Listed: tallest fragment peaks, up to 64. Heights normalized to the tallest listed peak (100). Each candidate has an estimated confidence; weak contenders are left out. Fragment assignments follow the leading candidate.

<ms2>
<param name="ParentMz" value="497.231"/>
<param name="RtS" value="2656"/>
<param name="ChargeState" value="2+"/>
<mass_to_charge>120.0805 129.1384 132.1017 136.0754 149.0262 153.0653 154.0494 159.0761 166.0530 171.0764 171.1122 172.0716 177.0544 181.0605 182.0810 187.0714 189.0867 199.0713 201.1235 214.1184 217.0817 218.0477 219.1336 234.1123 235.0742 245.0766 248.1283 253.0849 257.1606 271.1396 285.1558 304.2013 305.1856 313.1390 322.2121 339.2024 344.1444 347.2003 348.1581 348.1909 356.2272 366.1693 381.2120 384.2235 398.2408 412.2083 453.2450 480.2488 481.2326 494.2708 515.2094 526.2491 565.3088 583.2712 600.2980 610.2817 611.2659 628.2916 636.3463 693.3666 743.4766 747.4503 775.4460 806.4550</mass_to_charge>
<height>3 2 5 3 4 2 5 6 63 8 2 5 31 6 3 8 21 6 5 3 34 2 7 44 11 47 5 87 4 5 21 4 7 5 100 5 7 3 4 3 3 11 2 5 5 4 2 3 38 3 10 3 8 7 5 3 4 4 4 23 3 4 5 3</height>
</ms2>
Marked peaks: y1 +M(ox) (166.0530), y2 +S (253.0849), y3 +I (366.1693), b2 +DE (245.0766), b3 +V (344.1444), b5 +NG (515.2094), b6 +L (628.2916), y2-CH4SO (189.0867), y2-H2O (235.0742), y3-H2O (348.1581), b6-H2O (610.2817), b6-NH3 (611.2659), a2 (217.0817), a6 (600.2980), int(VNG) (271.1396), int(NGL) (285.1558), int(VNGL) (384.2235), int(NGLI) (398.2408)
Best match: DEVNGLISM(ox)
Confidence: 99%
Other possibilities: nothing close
Formula: C40H68N10O17S
Theoretical neutral mass: 992.4485 Da
Explained intensity: 46%
Cleavages seen: 6 of 8
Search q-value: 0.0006
Species: Homo sapiens
Residues whose order the peaks leave open: D1-E2, N4-G5

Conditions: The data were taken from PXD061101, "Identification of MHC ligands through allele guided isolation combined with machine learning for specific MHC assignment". Source organism: Homo sapiens. Conditions of this sample: strain: LP-1; material: cell line MHC class I immunopeptides; extract: sequential acetonitrile elution (mix). Enzyme field: none; sample not digested. The instrument in this experiment was Q Exactive; ions were fragmented by HCD.